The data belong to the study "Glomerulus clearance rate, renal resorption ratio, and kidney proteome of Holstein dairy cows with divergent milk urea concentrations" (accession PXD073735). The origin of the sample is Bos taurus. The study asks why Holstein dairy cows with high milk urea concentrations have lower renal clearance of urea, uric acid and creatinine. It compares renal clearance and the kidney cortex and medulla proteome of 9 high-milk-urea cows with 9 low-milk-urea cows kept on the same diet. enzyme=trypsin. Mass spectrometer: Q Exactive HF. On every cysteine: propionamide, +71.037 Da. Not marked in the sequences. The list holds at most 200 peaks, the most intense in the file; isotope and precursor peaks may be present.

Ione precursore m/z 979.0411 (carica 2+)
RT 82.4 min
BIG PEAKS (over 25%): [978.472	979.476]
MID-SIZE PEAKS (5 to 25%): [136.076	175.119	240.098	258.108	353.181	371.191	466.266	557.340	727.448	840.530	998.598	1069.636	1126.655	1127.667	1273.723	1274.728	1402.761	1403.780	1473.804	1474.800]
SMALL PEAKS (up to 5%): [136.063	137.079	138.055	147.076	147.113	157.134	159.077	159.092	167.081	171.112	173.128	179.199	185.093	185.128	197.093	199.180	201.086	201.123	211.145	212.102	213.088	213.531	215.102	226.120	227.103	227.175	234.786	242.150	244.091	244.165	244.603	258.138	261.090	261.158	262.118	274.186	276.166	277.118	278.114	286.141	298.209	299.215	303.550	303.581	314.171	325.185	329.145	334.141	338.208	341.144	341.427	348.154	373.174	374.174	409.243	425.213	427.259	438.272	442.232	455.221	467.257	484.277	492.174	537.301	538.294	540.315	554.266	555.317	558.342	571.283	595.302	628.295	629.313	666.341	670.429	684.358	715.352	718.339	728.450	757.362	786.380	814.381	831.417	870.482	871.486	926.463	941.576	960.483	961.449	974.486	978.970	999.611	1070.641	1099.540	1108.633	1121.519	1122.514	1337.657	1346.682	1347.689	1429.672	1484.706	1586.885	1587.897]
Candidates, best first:
1. EQLLAEFGAGTLGLPALTR, probability 0.99
PTMs: none
Elemental formula: C88H145N23O27
Neutral mass: 1956.068 Da
Residues the ladder does not order: E1-Q2, P15-L17
Ion assignments: 157.134 is int LA-CO, 159.077 is int GT, 171.112 is int LG, 175.119 is y1, 185.128 is int LA, 199.180 is int LL-CO, 201.086 is int AE, 211.145 is int LP, 227.175 is int LL, 240.098 is b2-H2O, 242.150 is int QL, 258.108 is b2, 276.166 is y2, 277.118 is int EF, 314.171 is int LAE, 334.141 is int EFG, 348.154 is int AEF, 353.181 is b3-H2O, 371.191 is b3, 466.266 is b4-H2O, 484.277 is b4, 537.301 is b5-H2O, 538.294 is b5-NH3, 540.315 is y5-NH3, 555.317 is b5, 557.340 is y5, 558.342 is y5 M+1, 666.341 is b6-H2O, 670.429 is y6, 684.358 is b6, 727.448 is y7, 728.450 is y7 M+1, 831.417 is b7, 840.530 is y8, 941.576 is y9, 998.598 is y10, 1069.636 is y11, 1070.641 is y11 M+1, 1099.540 is b11-H2O, 1108.633 is y12-H2O, 1126.655 is y12, 1127.667 is y12 M+1, 1273.723 is y13, 1274.728 is y13 M+1, 1402.761 is y14, 1473.804 is y15, 1474.800 is y15 M+1, 1586.885 is y16, 1587.897 is y16 M+1